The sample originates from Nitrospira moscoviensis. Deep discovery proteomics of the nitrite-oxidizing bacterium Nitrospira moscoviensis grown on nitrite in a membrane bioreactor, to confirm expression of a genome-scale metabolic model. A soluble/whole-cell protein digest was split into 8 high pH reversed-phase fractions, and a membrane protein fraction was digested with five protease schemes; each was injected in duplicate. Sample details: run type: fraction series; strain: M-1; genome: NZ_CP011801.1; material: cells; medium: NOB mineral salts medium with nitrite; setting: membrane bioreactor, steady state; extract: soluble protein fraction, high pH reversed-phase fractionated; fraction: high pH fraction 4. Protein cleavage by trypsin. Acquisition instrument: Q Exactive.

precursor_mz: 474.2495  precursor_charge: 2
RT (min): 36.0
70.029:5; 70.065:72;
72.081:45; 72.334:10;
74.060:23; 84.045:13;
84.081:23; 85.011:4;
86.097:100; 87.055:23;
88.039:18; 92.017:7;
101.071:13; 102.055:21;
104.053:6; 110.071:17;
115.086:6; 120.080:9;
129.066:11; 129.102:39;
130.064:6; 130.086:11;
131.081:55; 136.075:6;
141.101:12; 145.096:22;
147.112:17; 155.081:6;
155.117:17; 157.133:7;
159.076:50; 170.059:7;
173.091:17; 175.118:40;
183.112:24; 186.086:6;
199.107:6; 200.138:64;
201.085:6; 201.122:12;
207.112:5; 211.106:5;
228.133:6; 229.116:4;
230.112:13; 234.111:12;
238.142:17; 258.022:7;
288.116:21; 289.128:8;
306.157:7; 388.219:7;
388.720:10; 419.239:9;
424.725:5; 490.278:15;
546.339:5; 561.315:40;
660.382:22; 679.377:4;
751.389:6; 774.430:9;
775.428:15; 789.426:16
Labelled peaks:
* 72.081 = imm. V
* 84.045 = imm. E-H2O
* 86.097 = imm. L/I
* 102.055 = imm. E
* 104.053 = imm. M
* 131.081 = a2
* 159.076 = b2
* 175.118 = y1
* 288.116 = b3
* 289.128 = y2-NH3
* 306.157 = y2
* 419.239 = y3
* 490.278 = y4
* 561.315 = y5
* 660.382 = y6
* 789.426 = y7
Rank 1: SAEVAALMR
Confidence: confident, 99%
Could also be: n/a
Theoretical neutral mass: 946.4906 Da
Mass error: -6.5 ppm
Backbone bonds with an ion: 7 of 8
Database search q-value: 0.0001
Source protein: Dihydrolipoyl dehydrogenase (lpd, A0A0K2GJQ9)
Organism: Nitrospira moscoviensis
Measured neutral mass: 946.484 Da
Residues the ladder does not order: S1-A2